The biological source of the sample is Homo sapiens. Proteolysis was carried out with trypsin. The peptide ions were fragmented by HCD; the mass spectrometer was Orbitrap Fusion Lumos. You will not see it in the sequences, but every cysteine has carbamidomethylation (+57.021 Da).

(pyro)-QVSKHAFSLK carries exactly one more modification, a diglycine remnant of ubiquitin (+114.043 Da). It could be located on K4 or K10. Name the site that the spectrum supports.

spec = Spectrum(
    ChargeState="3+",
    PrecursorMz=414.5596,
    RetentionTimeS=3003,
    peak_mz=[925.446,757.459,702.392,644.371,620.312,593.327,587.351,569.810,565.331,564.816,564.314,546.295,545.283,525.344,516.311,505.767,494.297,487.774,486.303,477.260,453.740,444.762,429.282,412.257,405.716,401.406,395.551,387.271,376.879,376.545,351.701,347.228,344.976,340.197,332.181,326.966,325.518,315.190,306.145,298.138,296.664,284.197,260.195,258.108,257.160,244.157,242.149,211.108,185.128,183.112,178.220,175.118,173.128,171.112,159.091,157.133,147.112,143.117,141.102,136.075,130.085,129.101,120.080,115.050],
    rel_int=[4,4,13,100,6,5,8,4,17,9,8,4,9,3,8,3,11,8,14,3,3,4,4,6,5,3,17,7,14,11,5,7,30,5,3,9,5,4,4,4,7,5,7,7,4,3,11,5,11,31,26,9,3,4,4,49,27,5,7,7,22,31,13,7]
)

Compatible with y1 at 147.112, y5 at 565.331 and y6 at 702.392: K4. Not compatible: K10. Site = K4; peptide = (pyro)-QVSK(gg)HAFSLK.

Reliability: near certain, 99%
Assignments: {"y1 +K": 147.112, "y2 +L": 260.195, "y3 +S": 347.228, "y4 +F": 494.297, "y5 +A": 565.331, "y6 +H": 702.392, "y6++": 351.701, "b2 +(pyro)-QV": 211.108, "b3 +S": 298.138, "y1-H2O": 129.101, "y1-NH3": 130.085, "a2": 183.112, "internal AFS": 306.145, "F immonium": 120.080}